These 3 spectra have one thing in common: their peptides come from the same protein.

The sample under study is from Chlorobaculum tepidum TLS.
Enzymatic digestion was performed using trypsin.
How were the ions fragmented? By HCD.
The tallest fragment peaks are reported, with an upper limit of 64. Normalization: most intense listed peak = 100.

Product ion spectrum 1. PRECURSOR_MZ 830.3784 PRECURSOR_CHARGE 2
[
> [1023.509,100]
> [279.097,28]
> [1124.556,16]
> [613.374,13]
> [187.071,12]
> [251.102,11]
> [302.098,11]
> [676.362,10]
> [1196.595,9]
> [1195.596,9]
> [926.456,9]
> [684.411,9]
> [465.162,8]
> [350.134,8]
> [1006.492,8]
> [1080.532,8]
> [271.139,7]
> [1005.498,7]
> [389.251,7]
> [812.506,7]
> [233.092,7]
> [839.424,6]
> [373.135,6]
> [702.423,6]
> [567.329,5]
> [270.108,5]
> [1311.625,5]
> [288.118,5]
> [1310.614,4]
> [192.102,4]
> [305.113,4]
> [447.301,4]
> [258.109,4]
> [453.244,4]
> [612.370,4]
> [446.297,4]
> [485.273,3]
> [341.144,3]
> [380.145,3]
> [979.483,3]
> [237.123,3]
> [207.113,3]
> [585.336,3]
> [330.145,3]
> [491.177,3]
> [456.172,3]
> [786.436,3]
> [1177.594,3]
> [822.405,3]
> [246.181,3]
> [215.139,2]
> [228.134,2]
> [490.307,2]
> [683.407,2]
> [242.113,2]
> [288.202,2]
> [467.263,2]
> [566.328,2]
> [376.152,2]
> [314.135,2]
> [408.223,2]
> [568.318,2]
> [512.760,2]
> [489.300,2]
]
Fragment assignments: 288.20 is y2 +LR | 389.25 is y3 +T | 676.36 is y6 +GTE | 839.42 is y7 +Y | 926.46 is y8 +S | 1023.51 is y9 +P | 1124.56 is y10 +T | 1195.60 is y11 +A | 1310.61 is y12 +D | 279.10 is b2 +YD | 350.13 is b3 +A | 465.16 is b4 +D | 822.41 is y7-NH3 | 1005.50 is y9-H2O | 251.10 is a2 | 187.07 is internal DA | 215.14 is internal TL | 258.11 is internal ADA | 270.11 is internal DAT-H2O | 288.12 is internal DAT | 302.10 is internal DAD | 373.14 is internal DADA | 1196.60 is y11 13C | 1311.63 is y12 13C
Call: YDADATPSYGTETLR
Certainty: 0.99

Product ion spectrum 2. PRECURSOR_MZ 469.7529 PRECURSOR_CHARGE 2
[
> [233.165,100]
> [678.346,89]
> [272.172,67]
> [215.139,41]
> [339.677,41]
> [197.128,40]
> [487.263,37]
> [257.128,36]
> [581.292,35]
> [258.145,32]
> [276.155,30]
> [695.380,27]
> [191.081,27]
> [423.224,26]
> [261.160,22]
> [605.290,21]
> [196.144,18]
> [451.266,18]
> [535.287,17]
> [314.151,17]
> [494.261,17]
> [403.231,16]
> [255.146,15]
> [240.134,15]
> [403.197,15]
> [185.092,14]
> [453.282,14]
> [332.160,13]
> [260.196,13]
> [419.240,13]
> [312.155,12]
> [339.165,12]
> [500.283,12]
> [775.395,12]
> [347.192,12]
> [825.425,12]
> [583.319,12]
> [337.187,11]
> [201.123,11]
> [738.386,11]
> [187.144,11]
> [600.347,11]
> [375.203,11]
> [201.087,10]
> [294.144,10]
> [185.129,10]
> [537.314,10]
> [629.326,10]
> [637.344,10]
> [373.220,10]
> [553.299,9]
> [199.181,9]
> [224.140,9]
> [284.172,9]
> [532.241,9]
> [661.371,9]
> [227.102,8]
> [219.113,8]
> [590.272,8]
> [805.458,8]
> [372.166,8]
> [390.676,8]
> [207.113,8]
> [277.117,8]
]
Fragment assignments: 276.16 is y2 +EK | 347.19 is y3 +A | 494.26 is y4 +F | 581.29 is y5 +S | 678.35 is y6 +P | 339.68 is y6 2+ | 261.16 is b2 +FL | 258.15 is y2-H2O | 233.17 is a2 | 314.15 is internal PSF-H2O | 332.16 is internal PSF | 403.20 is internal PSFA | 532.24 is internal PSFAE
Call: FLPSFAEK
Certainty: 0.99

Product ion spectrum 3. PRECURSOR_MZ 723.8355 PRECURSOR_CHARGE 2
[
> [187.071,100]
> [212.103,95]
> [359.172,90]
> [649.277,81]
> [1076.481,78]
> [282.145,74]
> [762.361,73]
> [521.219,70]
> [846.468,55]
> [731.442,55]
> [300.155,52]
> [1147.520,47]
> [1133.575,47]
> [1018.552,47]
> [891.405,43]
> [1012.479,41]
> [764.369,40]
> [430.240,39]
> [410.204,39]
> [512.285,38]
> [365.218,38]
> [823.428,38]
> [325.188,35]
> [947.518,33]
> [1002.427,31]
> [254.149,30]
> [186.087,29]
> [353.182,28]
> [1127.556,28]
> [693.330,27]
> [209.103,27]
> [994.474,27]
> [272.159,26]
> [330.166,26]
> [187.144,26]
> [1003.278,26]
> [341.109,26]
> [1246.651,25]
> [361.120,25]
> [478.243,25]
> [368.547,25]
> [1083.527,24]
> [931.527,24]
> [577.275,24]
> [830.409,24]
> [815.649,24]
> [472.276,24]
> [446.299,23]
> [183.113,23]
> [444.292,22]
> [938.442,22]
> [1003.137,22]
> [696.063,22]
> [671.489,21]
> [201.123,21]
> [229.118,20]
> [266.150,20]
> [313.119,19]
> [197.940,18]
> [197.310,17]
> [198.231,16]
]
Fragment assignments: 313.12 is y2 +M[Oxidation]F | 521.22 is y4 +HA | 649.28 is y6 +GA | 762.36 is y7 +L | 891.41 is y8 +E | 1076.48 is y10 +GQ | 1147.52 is y11 +A | 187.07 is b2 +EG | 300.16 is b3 +L | 1002.43 is y9-NH3 | 1012.48 is y10-CH4SO | 1083.53 is y11-CH4SO | 282.15 is b3-H2O | 353.18 is b4-H2O | 410.20 is b5-H2O | 272.16 is a3
Call: EGLAGQELGAHAM[Oxidation]F
Certainty: 0.99

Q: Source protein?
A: Divinyl chlorophyllide a 8-vinyl-reductase, chloroplastic (CT1063, Q8KDI7).

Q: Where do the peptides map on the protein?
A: FLPSFAEK (276-283), YDADATPSYGTETLR (308-322), EGLAGQELGAHAMF (331-344).

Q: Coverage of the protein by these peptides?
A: 37 of 344 residues (11%).